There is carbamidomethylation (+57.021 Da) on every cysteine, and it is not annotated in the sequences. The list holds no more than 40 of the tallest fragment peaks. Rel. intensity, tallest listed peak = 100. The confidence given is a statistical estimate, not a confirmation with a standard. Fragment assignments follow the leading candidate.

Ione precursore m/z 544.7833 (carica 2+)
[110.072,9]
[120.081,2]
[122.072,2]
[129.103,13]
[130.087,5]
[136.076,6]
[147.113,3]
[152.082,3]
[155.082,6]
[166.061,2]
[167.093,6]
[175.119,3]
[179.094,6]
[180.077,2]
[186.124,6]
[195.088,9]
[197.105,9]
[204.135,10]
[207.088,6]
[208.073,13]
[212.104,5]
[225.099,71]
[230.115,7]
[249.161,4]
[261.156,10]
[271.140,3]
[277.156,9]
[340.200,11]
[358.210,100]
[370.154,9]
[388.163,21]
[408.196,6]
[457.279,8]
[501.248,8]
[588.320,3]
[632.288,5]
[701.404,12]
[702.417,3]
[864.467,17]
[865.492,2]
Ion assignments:
m/z 147.113: y1
m/z 204.135: y2
m/z 261.156: y3
m/z 358.210: y4
m/z 457.279: y5
m/z 588.320: y6
m/z 701.404: y7
m/z 864.467: y8
m/z 225.099: b2
m/z 388.163: b3
m/z 501.248: b4
m/z 632.288: b5
m/z 129.103: y1-H2O
m/z 130.087: y1-NH3
m/z 186.124: y2-H2O
m/z 340.200: y4-H2O
m/z 207.088: b2-H2O
m/z 370.154: b3-H2O
m/z 197.105: a2
m/z 155.082: PG internal
m/z 212.104: PGG internal
m/z 249.161: YL-CO internal
m/z 277.156: YL internal
m/z 408.196: YLM internal
m/z 110.072: immonium H
m/z 136.076: immonium Y
Proposed sequence: SHYLMVPGGK (secure)
Error: +3.3 ppm
Matched intensity: 86%
Bonds covered: 8 of 9
Neutral mass: 1087.552 Da
Order taken from the database: S1-H2

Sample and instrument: Biological source: Homo sapiens. Fragmentation = HCD.